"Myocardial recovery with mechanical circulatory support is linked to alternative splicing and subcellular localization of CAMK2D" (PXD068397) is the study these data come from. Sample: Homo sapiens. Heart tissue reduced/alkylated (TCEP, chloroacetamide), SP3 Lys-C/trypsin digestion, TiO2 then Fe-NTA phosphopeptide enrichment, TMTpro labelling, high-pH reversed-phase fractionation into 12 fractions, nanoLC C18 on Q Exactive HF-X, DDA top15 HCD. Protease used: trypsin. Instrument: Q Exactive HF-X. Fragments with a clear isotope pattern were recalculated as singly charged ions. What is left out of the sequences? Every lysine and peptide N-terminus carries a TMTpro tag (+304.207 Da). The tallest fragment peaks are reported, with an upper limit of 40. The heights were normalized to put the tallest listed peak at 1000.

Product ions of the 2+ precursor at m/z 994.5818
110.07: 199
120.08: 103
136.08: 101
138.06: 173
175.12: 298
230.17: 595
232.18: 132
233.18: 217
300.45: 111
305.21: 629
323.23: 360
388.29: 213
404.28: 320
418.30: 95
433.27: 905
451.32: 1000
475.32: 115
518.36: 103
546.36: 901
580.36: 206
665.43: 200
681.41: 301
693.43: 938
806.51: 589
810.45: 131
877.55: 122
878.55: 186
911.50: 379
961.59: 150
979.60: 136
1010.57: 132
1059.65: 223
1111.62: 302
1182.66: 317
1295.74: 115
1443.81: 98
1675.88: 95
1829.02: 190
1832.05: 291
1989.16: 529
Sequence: QLFIATVTETEK
Posterior probability: 0.99
Runners-up: n/a
Chemical formula: C78[13C]14H152N16[15N]4O27
Error: +0.2 ppm
Cleavages seen: 11 of 11
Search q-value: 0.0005
Neutral mass: 1987.149 Da
Assignments:
imm F	120.08
whole tag	305.21
b1	433.27
y1	451.32
a2	518.36
b2	546.36
y2	580.36
a3	665.43
y3	681.41
b3	693.43
b4	806.51
y4	810.45
b5	877.55
y5	911.50
y6	1010.57
b7-H2O	1059.65
y7	1111.62
y8	1182.66
y9	1295.74